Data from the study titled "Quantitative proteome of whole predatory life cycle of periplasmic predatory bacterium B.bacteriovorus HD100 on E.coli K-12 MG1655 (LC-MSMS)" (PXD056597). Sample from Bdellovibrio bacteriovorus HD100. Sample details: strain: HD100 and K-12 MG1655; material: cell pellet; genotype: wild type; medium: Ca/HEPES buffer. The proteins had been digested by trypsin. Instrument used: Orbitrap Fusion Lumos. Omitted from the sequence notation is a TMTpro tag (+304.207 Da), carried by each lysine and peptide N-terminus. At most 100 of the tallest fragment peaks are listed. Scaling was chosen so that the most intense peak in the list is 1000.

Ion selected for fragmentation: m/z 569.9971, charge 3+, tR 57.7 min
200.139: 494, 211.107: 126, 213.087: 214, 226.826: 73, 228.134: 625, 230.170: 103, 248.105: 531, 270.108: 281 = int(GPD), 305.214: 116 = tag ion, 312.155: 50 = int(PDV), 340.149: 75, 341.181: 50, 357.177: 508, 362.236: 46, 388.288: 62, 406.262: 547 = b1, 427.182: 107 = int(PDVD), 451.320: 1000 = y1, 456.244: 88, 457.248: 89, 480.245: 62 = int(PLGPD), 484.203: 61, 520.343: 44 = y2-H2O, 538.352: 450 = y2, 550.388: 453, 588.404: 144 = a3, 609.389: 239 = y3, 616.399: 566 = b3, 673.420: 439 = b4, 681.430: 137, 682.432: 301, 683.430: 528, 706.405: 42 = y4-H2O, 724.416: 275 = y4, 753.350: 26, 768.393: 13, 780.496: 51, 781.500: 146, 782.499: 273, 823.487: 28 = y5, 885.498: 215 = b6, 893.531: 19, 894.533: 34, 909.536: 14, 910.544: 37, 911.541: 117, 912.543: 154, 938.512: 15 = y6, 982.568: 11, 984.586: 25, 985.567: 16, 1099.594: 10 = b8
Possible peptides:
- TPLGPDVDASK: 0.99
Formula: C63[13C]14H128N14[15N]4O24 | Mass error: -0.3 ppm | Explained intensity: 46% | Backbone bonds with an ion: 9 of 10 | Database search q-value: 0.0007 | Protein match: ATP-dependent zinc metalloprotease FtsH 1 (ftsH1, Q6MLS7) | Location: 349-359 | Taxon: Bdellovibrio bacteriovorus | Precursor neutral mass: 1706.969 Da | Order not shown by the fragments: P2-L3